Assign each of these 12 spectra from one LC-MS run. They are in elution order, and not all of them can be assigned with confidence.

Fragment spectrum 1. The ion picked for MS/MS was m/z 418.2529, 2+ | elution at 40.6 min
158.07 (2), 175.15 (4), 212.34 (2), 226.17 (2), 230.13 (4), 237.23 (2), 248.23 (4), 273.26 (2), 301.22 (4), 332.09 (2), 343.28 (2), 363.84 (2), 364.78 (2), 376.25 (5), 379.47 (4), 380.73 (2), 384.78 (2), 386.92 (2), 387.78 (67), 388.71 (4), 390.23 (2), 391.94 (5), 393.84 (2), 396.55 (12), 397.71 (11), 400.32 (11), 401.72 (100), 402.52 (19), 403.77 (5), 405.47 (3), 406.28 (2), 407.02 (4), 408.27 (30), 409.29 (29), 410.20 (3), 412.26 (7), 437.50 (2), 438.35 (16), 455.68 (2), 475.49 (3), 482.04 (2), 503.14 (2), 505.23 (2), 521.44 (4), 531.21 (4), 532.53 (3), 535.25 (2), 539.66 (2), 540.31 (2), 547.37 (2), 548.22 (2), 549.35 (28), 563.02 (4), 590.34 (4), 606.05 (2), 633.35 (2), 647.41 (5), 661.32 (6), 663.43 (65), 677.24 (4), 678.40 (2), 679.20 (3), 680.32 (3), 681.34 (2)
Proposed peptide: not identified
Neutral mass: 834.491 Da

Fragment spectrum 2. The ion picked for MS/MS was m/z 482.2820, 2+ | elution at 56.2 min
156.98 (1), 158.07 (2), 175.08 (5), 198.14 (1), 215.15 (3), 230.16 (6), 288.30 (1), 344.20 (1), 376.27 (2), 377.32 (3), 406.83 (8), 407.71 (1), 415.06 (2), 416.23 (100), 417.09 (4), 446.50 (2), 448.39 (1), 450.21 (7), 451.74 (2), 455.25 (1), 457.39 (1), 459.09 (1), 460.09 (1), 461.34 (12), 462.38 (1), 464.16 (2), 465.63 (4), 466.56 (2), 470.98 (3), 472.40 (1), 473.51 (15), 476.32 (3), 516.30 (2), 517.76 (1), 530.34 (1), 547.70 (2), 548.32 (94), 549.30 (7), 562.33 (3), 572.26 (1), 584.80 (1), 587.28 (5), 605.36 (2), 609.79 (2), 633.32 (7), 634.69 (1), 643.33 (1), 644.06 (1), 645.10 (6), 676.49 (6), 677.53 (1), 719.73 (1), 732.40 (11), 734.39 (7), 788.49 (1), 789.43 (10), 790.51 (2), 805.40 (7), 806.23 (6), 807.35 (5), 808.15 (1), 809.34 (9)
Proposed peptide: (tmt)-GNFGALR
Assignment confidence: about even, 60%
Neutral mass: 962.549 Da
Peak assignments:
  175.08 y1
  416.23 y4
  417.09 y4 13C
  473.51 p-H2O 2+
  548.32 b3
  549.30 b3 13C
  587.28 b4-H2O
  605.36 b4
  676.49 b5
  677.53 b5 13C
  789.43 b6
  790.51 b6 13C

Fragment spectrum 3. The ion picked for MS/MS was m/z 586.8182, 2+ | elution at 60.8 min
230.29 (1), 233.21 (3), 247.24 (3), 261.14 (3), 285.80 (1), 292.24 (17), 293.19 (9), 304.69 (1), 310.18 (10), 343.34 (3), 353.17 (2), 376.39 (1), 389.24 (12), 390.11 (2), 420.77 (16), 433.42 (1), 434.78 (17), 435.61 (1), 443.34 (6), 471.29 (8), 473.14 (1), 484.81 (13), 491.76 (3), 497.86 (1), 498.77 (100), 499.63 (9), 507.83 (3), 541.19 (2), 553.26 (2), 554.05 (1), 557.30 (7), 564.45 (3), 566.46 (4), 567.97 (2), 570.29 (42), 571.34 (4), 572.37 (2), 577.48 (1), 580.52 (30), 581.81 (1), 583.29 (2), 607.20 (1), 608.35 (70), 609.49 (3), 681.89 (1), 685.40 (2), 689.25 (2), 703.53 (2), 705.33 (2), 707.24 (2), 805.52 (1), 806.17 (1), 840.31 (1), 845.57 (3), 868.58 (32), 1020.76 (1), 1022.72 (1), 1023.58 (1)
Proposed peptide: no confident match
Neutral mass: 1171.622 Da

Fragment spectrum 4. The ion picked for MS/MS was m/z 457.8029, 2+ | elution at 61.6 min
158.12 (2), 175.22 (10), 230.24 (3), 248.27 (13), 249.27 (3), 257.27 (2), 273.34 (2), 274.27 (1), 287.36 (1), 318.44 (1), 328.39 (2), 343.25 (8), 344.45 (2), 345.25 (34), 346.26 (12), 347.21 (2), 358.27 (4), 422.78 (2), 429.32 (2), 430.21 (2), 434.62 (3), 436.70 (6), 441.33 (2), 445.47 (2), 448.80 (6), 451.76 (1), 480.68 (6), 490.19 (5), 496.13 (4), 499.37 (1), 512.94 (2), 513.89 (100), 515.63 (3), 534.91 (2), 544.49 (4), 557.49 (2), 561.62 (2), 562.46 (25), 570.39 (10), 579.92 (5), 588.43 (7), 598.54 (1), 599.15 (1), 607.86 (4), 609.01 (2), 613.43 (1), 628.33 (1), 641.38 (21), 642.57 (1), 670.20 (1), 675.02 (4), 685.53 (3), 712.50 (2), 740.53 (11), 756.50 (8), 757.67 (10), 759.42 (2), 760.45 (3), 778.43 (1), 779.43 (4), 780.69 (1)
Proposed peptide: (tmt)-GAVLAVR
Assignment confidence: more likely than not, 65%
Neutral mass: 913.591 Da
Peak assignments:
  158.12 y1-NH3
  175.22 y1
  257.27 y2-NH3
  345.25 y3
  358.27 b2
  429.32 a3
  441.33 y4-NH3
  448.80 p-H2O 2+
  570.39 b4
  641.38 b5
  642.57 b5 13C
  740.53 b6

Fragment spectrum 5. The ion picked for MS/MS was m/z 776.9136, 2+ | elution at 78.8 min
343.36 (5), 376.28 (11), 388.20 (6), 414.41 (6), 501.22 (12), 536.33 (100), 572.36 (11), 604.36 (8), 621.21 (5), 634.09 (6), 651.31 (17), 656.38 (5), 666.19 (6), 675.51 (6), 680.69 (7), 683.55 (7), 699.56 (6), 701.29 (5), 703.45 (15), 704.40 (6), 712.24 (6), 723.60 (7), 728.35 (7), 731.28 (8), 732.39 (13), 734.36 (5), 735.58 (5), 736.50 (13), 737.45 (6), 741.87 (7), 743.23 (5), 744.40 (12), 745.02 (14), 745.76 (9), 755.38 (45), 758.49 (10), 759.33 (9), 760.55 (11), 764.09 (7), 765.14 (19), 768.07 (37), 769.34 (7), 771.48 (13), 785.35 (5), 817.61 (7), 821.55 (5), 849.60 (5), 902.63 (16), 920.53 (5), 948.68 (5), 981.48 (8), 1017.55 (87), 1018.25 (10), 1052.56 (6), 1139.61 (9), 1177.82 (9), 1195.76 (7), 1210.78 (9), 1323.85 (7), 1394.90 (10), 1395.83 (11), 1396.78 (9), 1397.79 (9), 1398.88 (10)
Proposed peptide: (tmt)-LAIEDQYQSTR
Assignment confidence: less likely, 25%
Competing matches: (tmt)-DARC(cam)GLPLHER, less likely, 5%
Neutral mass: 1551.813 Da
Peak assignments (first sequence):
  343.36 b1
  414.41 b2
  656.38 b4
  768.07 p-H2O 2+
  771.48 b5
  1139.61 y9
  1210.78 y10

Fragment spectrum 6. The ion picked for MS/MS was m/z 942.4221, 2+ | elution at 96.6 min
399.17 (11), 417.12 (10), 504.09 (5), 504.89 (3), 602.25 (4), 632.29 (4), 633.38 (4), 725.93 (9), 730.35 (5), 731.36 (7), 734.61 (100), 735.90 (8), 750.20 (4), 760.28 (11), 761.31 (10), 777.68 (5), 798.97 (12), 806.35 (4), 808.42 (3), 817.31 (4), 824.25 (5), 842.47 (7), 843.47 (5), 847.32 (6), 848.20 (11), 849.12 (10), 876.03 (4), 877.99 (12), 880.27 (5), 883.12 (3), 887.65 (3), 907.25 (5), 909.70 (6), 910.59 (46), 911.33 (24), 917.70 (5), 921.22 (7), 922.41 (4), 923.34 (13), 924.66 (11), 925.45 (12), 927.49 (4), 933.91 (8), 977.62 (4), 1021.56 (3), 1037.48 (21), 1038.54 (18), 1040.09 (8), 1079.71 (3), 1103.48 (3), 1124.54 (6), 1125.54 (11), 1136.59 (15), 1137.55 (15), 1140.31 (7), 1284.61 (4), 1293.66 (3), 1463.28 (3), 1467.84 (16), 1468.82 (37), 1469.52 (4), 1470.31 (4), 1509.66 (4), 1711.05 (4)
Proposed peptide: (ac)-SASEPSFVNYQQEAER
Assignment confidence: almost certain, 99%
PTMs: acetylation on the N-terminus
Error: -2.0 ppm
Protein: Uncharacterized protein (PAPYR_799, A0ABQ8UUH3)
Protein's organism: Paratrimastix pyriformis
Neutral mass: 1882.830 Da
Peak assignments:
  399.17 b4-H2O
  417.12 b4
  504.09 y4
  632.29 y5
  730.35 b7-H2O
  734.61 y12 2+
  760.28 y6
  798.97 y13 2+
  842.47 y14 2+
  847.32 b8
  877.99 y15 2+
  923.34 y7
  1037.48 y8
  1038.54 y8 13C
  1124.54 b10
  1136.59 y9
  1467.84 y12
  1509.66 b13

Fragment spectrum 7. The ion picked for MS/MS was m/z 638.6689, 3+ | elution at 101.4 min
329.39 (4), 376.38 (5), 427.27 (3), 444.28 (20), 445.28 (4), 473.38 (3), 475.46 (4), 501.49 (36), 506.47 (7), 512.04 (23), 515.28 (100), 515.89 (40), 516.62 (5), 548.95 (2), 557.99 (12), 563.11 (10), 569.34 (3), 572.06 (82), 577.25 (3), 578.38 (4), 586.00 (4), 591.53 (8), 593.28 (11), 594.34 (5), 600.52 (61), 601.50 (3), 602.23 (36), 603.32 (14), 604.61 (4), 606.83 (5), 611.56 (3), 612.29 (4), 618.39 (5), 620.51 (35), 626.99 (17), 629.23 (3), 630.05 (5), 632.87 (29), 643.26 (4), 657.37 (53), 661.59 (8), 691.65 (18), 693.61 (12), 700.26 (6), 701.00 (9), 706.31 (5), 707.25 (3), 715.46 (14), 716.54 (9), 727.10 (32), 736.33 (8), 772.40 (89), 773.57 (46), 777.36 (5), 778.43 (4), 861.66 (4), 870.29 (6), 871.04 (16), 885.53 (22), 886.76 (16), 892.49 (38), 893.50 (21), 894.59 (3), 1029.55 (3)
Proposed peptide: no peptide assigned
Neutral mass: 1912.985 Da

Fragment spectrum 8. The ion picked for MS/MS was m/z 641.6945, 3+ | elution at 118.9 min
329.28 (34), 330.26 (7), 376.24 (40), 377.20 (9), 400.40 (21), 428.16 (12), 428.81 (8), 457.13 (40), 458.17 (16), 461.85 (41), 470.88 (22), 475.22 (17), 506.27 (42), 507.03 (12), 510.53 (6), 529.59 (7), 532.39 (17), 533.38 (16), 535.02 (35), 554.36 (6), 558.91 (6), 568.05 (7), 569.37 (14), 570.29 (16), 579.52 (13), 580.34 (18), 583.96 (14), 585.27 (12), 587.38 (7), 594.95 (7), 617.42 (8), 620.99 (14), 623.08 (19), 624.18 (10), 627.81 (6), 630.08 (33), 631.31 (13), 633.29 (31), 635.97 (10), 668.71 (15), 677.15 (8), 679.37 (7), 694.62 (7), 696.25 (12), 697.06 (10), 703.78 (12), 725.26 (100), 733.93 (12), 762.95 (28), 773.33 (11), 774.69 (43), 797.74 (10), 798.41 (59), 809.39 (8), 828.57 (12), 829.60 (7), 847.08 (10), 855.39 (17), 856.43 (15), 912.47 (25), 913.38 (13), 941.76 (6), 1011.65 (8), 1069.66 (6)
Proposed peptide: (tmt)-GAPVWSLAGPSTLGAPGR
Assignment confidence: highly likely, 90%
PTMs: a TMT 6/10/11-plex tag on the N-terminus
Error: +2.1 ppm
Neutral mass: 1922.062 Da
Peak assignments:
  329.28 y3
  400.40 y4
  428.16 y9 2+
  457.13 y5
  458.17 y5 13C
  535.02 b9 2+
  554.36 b4
  570.29 y6
  635.97 p-H2O 3+
  733.93 b13 2+
  798.41 b15 2+
  809.39 b6-H2O
  855.39 y9
  912.47 y10
  913.38 y10 13C
  1011.65 b8

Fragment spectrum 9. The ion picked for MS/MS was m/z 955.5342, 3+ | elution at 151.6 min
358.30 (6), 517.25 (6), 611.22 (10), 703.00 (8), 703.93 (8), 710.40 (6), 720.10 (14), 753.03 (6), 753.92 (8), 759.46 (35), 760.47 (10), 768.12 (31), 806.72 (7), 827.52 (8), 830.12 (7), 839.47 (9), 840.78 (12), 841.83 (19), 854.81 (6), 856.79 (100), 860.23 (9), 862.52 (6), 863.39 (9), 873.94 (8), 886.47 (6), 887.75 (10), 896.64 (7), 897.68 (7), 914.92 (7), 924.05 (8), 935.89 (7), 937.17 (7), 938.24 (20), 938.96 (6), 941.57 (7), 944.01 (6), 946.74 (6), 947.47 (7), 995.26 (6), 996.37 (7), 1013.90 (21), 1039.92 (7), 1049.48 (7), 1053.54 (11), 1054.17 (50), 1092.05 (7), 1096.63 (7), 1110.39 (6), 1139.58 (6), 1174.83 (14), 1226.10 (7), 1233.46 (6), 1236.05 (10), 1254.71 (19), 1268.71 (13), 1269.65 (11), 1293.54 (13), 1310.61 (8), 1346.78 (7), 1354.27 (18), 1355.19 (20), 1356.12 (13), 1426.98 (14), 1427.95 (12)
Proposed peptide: (tmt)-QGPVVEGLSWRPIASLADLEQTLR
Assignment confidence: almost certain, 98%
PTMs: a TMT 6/10/11-plex tag on the N-terminus
Error: +1.7 ppm
Protein: G-patch domain protein (PAPYR_7847, A0ABQ8UC12)
Protein's organism: Paratrimastix pyriformis
Neutral mass: 2863.581 Da
Peak assignments:
  358.30 b1
  517.25 y4
  611.22 b4
  710.40 b5
  720.10 b11 2+
  759.46 y6
  760.47 y6 13C
  768.12 b12 2+
  839.47 b6
  896.64 b7
  996.37 b17 2+
  1013.90 y18 2+
  1053.54 b18 2+
  1096.63 b9
  1110.39 b19 2+
  1174.83 b20 2+
  1426.98 y13
  1427.95 y13 13C

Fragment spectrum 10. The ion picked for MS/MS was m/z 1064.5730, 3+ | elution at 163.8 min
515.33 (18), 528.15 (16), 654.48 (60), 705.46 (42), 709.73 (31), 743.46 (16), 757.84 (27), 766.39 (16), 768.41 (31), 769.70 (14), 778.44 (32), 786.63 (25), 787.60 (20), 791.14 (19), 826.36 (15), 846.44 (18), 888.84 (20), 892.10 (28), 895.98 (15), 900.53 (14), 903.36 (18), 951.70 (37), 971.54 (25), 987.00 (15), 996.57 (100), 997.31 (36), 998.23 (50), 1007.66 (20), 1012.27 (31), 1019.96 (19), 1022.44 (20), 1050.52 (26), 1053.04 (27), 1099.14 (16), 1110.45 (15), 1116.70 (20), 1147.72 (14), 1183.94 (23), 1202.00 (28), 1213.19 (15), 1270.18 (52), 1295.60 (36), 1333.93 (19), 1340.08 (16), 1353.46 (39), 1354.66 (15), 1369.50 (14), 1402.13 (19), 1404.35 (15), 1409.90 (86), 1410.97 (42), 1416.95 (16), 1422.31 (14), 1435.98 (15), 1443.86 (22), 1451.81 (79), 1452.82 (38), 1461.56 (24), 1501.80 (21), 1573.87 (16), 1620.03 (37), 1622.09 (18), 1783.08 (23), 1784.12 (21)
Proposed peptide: (tmt)-VDLDAGPVPFSSSAPIPLSC(cam)IANPATLPR
Assignment confidence: highly likely, 90%
PTMs: a TMT 6/10/11-plex tag on the N-terminus and carbamidomethylation on C20
Error: +2.3 ppm
Protein: Serine/threonine-protein phosphatase (PAPYR_3750, A0ABQ8UTG4)
Protein's organism: Paratrimastix pyriformis
Neutral mass: 3190.697 Da
Peak assignments:
  654.48 y6
  705.46 y13 2+
  743.46 b5
  768.41 y7
  846.44 y16 2+
  892.10 b16 2+
  996.57 b8
  997.31 b18 2+
  1050.52 y20 2+
  1404.35 b26 2+
  1409.90 y13
  1410.97 y13 13C
  1451.81 b27-H2O 2+
  1501.80 b13
  1620.03 y15
  1783.08 b16
  1784.12 b16 13C

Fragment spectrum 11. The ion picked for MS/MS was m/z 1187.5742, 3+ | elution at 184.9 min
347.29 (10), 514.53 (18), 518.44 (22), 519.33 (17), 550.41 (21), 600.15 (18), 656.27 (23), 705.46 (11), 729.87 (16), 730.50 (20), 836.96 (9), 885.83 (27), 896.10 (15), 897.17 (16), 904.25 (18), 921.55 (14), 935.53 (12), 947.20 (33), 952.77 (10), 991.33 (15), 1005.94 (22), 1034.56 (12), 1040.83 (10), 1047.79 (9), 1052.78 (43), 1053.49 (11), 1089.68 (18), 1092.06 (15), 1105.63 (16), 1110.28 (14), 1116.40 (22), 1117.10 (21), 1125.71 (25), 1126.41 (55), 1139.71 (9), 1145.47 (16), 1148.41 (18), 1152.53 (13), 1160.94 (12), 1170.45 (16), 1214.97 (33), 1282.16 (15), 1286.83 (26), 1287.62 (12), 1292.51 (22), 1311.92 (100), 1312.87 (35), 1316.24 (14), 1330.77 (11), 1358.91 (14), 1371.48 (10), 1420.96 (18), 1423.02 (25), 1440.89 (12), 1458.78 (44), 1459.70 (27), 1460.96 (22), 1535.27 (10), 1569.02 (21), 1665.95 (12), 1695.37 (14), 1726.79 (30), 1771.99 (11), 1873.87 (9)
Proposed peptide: no reliable match
Neutral mass: 3559.701 Da

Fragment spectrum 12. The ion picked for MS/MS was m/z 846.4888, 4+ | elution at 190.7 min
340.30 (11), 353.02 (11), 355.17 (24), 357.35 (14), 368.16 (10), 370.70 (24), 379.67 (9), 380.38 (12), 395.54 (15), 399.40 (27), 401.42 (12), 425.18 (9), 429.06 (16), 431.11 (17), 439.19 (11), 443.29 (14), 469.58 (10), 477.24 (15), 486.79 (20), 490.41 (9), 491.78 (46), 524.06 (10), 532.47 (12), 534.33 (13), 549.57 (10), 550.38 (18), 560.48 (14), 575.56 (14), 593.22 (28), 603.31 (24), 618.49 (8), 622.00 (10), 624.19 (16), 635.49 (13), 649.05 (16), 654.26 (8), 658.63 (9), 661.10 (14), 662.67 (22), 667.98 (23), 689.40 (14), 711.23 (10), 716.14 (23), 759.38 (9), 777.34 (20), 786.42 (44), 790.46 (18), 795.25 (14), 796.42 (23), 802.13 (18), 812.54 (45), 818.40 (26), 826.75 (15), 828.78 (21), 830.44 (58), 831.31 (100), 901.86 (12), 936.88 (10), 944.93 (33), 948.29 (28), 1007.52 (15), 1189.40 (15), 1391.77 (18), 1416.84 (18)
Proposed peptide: not identified
Neutral mass: 3381.926 Da

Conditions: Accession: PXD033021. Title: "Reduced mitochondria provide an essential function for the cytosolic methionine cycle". Species of origin: Paratrimastix pyriformis. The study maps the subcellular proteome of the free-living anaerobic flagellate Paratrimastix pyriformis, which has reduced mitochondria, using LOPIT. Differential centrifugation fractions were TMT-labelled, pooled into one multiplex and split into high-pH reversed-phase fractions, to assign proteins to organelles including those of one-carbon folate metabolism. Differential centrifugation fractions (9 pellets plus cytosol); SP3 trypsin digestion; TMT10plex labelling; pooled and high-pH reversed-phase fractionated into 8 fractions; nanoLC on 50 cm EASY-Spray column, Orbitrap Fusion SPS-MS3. Conditions of this sample: material: cells; tmt channels: differential centrifugation subcellular fractions (LOPIT). Proteolysis: trypsin. Spectra from Orbitrap Fusion, fragmentation method CID. Fragments were measured at unit resolution, so match them within 0.5 m/z.